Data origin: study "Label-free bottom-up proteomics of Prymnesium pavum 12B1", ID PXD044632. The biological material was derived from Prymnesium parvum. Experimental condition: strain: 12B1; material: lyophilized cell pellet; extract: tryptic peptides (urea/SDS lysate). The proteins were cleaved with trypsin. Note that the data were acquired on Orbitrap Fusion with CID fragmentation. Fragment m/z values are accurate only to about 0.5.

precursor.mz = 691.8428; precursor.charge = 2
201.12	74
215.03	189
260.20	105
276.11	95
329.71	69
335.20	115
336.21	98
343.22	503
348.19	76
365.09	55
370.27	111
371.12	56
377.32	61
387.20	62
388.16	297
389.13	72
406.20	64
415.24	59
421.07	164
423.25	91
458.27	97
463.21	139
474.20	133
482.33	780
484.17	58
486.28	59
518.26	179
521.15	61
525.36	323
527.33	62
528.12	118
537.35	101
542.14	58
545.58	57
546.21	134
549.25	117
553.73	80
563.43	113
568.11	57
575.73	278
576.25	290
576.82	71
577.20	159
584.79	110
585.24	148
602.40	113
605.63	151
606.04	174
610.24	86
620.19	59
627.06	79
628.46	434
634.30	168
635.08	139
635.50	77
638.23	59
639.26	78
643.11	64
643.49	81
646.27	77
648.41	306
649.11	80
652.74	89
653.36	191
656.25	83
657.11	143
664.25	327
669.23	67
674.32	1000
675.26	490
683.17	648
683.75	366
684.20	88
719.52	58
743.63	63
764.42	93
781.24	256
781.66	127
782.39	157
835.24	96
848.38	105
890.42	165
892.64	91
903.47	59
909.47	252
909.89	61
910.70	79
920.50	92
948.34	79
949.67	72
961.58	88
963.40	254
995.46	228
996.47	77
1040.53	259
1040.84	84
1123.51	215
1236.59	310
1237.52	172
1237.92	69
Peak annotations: 215.03 -> b2; 260.20 -> y2; 343.22 -> b3; 370.27 -> y3-H2O; 388.16 -> y3; 389.13 -> y3 isotope; 474.20 -> b4; 525.36 -> y4; 584.79 -> y9^2+; 585.24 -> b5-NH3; 602.40 -> b5; 634.30 -> y10^2+; 653.36 -> y5; 683.17 -> precursor-H2O^2+; 683.75 -> precursor-NH3^2+; 764.42 -> y6-NH3; 909.47 -> y7; 995.46 -> b8; 996.47 -> b8 isotope; 1040.53 -> y8; 1123.51 -> b9; 1236.59 -> b10; 1237.52 -> b10 isotope
Best candidate: DVQMQQQHQIK, 99%
PTMs: none
Calculated mass: 1381.6772 Da
Error: -4.5 ppm
Bond coverage: 10 of 10
From protein: Uncharacterized protein (AB1Y20_013408, A0AB34IHM5)
Protein positions: 242-252
Observed mass: 1381.671 Da